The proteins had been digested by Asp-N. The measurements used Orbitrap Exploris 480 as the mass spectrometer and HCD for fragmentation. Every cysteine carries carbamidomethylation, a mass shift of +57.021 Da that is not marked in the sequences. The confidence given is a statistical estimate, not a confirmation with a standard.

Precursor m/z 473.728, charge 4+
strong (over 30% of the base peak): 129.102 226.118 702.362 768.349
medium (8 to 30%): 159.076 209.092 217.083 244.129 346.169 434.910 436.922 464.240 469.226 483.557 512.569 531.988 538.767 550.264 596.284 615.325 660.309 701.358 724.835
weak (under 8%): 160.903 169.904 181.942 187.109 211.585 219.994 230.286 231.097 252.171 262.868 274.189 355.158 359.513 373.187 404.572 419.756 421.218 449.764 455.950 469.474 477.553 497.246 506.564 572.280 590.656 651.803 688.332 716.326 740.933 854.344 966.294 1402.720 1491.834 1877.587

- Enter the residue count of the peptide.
  Peptide length = 15 residues.

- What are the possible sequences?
  DKLSEQDKQEARREC
ID confidence: 99%

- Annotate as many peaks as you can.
  internal SE 217.083 | b2-H2O 226.118 | b2 244.129 | y5(2+) 346.169 | y8(3+) 359.513 | p-H2O(4+) 469.226 | p-NH3(4+) 469.474 | y11(3+) 483.557 | y12(3+) 512.569 | y8(2+) 538.767 | y13(3+) 550.264 | y9(2+) 596.284 | y10-NH3(2+) 651.803 | y10(2+) 660.309 | y11-NH3(2+) 716.326 | y11(2+) 724.835 | y12(2+) 768.349

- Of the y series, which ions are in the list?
  y5, y8, y9, y10, y11, y12 and y13.

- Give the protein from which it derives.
  Heat shock protein 70 A1-like (LOC113502431, A0A7E5WI04), residues 556 to 570 (not unique: other genes encoding it, 1).

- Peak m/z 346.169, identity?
  At m/z 346.169: y5(2+), corresponding to the last 5 residues (ARREC), charge 2+.